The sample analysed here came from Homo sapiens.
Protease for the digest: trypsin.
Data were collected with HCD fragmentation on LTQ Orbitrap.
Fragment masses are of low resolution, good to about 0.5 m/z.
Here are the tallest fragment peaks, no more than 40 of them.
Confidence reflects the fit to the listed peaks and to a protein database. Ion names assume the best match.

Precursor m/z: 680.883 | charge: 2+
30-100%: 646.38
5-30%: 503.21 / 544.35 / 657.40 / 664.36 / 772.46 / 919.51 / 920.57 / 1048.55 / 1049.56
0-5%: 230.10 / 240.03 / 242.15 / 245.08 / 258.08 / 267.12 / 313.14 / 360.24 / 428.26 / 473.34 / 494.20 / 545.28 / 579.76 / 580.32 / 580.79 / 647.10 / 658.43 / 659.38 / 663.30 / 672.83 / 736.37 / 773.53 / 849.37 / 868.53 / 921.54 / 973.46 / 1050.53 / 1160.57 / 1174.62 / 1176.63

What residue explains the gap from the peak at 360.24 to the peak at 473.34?
The spacing of 113.10 matches leucine or isoleucine (L/I), whose residue mass is 113.08.

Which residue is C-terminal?
The residue is lysine (K).

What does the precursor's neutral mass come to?
By the relation M = (m/z − 1.00728) × 2, M is 1359.751 Da.

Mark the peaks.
{"y3 +RGK": 360.24, "y4 +L": 473.34, "y5 +A": 544.35, "y6 +L": 657.40, "y7 +D": 772.46, "y8 +F": 919.51, "y9 +E": 1048.55, "y10 +Q": 1176.63, "b3 +ALQ": 313.14, "y5 iso1": 545.28, "y6 iso1": 658.43, "y7 iso1": 773.53, "y8 iso1": 920.57, "y9 iso1": 1049.56}

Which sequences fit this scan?
ALQEFDLALRGK, probability 0.99

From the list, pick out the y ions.
y3, y4, y5, y6, y7, y8, y9 and y10.